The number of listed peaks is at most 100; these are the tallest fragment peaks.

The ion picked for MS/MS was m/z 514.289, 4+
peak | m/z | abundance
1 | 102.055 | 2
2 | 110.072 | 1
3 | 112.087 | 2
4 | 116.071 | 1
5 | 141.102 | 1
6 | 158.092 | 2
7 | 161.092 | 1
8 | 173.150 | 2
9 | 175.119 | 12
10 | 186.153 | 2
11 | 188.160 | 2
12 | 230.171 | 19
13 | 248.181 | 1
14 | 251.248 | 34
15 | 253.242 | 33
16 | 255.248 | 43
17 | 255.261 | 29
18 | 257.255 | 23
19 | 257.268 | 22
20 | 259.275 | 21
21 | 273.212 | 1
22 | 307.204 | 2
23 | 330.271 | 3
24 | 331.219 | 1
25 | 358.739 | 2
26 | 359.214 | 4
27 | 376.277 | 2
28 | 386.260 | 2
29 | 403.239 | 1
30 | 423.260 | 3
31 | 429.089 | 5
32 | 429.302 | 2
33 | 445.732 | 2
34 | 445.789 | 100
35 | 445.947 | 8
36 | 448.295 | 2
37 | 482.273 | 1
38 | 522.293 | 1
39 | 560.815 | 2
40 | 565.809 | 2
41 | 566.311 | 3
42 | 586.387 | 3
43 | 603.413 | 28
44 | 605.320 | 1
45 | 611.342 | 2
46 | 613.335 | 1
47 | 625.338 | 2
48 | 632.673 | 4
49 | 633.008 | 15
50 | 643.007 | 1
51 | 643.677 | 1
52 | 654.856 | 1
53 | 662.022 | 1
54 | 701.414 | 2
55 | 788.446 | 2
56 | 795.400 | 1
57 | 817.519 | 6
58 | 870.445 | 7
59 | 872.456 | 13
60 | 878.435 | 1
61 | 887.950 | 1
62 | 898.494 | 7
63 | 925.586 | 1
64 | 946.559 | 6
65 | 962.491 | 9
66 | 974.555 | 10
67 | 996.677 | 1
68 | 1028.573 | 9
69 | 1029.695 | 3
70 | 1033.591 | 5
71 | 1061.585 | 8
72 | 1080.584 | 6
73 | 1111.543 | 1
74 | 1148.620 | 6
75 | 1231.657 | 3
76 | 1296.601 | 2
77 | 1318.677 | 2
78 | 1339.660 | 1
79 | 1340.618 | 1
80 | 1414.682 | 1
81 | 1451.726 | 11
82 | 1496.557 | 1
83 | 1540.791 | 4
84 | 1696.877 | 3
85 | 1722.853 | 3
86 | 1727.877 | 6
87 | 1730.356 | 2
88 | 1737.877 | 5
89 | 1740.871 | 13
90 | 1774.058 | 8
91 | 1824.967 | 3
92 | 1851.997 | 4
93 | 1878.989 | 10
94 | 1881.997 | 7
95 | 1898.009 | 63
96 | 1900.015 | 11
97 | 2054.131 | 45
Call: (+229.16)-EK(+229.16)EESSTSDAK(+229.16)R
Confidence: 0.99
Alternative assignments: none found
Modifications: a TMT 6/10/11-plex tag on the N-terminus, a TMT 6/10/11-plex tag on K2 and a TMT 6/10/11-plex tag on K11; Formula: C77[13C]12H151N20[15N]3O31; Calculated monoisotopic mass: 2053.1260 Da; Explained intensity: 25%; Backbone bonds with an ion: 9 of 11; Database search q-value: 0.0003; Neutral mass: 2053.127 Da; Residues whose order the peaks leave open: S8-D9, A10-K11
What each peak is: 2054.131 = parent | 603.413 = y3 | 230.171 = tag ion | 175.119 = y1 | 1451.726 = b9 | 974.555 = b4 | 1061.585 = b5 | 1148.620 = b6 | 1080.584 = y8 | 946.559 = a4 | 817.519 = a3 | 1033.591 = a5 | 359.214 = b1 | 1231.657 = b7-H2O | 423.260 = b3²⁺ | 586.387 = y3-NH3 | 1318.677 = b8-H2O | 788.446 = y5-NH3 | 102.055 = imm. E | 158.092 = y1-NH3 | 565.809 = b6-H2O²⁺ | 358.739 = b2²⁺ | 701.414 = y4-NH3 | 112.087 = imm. R-NH3 | 625.338 = b7²⁺ | 605.320 = y9²⁺ | 403.239 = y5²⁺ | 331.219 = a1 | 522.293 = b5-H2O²⁺

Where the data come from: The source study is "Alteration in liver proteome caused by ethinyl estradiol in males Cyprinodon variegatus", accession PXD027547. The sample was obtained from Cyprinodon variegatus. Experimental condition: run type: fraction series; material: liver; sex: male; TMT mix: 5 ethinyl estradiol 100 ng/L pools and 5 solvent control (DMSO) pools; time: 7 days exposure. Peptides were generated by digestion with trypsin. Instrument | LTQ Orbitrap Elite.